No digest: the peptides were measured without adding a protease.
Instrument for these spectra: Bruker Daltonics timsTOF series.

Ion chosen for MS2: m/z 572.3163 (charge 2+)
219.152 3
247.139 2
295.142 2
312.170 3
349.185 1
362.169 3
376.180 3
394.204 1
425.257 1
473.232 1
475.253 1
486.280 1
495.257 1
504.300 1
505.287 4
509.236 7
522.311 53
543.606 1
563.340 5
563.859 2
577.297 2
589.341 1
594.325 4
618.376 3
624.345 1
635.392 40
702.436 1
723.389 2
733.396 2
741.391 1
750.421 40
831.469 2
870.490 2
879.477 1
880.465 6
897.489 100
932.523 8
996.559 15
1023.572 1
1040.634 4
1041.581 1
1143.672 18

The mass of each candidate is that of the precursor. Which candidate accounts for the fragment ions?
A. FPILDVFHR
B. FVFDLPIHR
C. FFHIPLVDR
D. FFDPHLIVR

The answer is B, FVFDLPIHR. Match counts for b and y ions: 2 for A, 10 for B, 3 for C and 3 for D.

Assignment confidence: confident, 99%
Labelled peaks: 312.17 [y2]; 425.26 [y3]; 522.31 [y4]; 635.39 [y5]; 750.42 [y6]; 897.49 [y7]; 996.56 [y8]; 247.14 [b2]; 394.20 [b3]; 509.24 [b4]; 295.14 [y2-NH3]; 504.30 [y4-H2O]; 505.29 [y4-NH3]; 618.38 [y5-NH3]; 733.40 [y6-NH3]; 879.48 [y7-H2O]; 880.47 [y7-NH3]; 219.15 [a2]; 362.17 [internal-VFD]; 376.18 [internal-FDL]; 473.23 [internal-FDLP]; 475.25 [internal-VFDL]